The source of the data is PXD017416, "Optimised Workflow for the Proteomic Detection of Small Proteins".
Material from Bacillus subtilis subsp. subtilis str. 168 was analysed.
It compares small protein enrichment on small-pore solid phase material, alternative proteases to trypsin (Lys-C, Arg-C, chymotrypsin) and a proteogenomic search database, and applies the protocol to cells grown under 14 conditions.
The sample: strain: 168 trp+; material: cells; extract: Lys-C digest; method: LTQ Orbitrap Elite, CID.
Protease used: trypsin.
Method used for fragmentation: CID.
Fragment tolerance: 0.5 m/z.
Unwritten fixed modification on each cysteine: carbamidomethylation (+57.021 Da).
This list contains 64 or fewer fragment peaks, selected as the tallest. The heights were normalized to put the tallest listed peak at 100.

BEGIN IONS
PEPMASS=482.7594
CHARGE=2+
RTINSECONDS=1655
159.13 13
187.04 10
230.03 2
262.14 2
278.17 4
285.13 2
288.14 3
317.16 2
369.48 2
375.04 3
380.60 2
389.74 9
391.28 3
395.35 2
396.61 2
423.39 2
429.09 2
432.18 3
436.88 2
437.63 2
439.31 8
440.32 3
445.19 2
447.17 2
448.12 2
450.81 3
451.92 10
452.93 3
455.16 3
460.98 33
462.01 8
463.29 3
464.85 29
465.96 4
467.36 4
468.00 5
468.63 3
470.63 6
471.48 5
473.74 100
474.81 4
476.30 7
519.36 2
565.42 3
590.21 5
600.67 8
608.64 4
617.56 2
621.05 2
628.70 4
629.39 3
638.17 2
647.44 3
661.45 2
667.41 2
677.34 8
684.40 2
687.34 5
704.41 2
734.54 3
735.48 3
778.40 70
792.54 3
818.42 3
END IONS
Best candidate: SVTSQAIMK - 99%
Monoisotopic mass: 963.5059 Da
Matched intensity: 53%
Bond coverage: 7 of 8
From protein: Oligopeptide transport ATP-binding protein OppD (oppD, P24136)
Protein positions: 51-59
Observed mass: 963.504 Da
Peak annotations:
159.13,a2
187.04,b2
278.17,y2
288.14,b3
389.74,y7^2
391.28,y3
439.31,y8^2
445.19,y4-NH3
473.74,p-H2O^2
590.21,y5
677.34,y6
687.34,b7
778.40,y7
818.42,b8